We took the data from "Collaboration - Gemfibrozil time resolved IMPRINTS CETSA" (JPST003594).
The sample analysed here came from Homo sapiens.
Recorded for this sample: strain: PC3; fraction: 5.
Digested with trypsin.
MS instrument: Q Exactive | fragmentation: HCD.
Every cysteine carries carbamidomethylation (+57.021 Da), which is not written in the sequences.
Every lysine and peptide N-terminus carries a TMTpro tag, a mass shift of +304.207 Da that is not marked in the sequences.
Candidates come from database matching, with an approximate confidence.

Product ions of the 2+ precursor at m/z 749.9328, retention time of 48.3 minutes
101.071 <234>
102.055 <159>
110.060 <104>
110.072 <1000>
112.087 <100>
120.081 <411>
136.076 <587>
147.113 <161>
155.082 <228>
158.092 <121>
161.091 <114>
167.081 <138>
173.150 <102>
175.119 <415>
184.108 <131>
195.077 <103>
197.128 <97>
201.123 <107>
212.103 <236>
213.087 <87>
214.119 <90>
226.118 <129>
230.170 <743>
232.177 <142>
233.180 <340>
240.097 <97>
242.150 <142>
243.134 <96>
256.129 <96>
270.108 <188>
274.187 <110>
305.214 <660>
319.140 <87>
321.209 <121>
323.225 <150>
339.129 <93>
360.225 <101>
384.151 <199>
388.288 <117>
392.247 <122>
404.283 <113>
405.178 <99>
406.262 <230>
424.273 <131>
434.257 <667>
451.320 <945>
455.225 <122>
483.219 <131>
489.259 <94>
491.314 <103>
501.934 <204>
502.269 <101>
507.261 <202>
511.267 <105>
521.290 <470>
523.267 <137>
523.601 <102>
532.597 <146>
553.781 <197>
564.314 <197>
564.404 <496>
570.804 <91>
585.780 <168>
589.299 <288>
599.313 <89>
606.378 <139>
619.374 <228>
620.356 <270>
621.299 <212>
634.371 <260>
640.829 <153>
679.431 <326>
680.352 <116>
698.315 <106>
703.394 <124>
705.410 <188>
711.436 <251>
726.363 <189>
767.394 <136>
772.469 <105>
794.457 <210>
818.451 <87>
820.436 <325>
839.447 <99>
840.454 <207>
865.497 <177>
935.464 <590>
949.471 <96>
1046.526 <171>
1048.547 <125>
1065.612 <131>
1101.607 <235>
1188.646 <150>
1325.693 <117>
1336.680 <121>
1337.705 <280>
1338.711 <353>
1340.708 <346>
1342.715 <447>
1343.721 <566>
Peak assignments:
  451.320 y1 +K
  564.404 y2 +L
  679.431 y3 +D
  794.457 y4 +D
  865.497 y5 +A
  1065.612 y7 +SL
  434.257 b1 +E
  521.290 b2 +S
  634.371 b3 +L
  705.410 b4 +A
  820.436 b5 +D
  935.464 b6 +D
  1048.547 b7 +L
  406.262 a1
  606.378 a3
  102.055 E immonium
  305.214 tag ion
Suggested sequence: ESLADDLK
Assignment confidence: 99%
Molecular formula: C53[13C]14H113N11[15N]4O22 | Monoisotopic mass: 1497.8536 Da | Bond coverage: 7 of 7 | Protein: WD repeat, SAM and U-box domain-containing protein 1 (WDSUB1, Q8N9V3) | Protein's organism: Homo sapiens | Precursor neutral mass: 1497.851 Da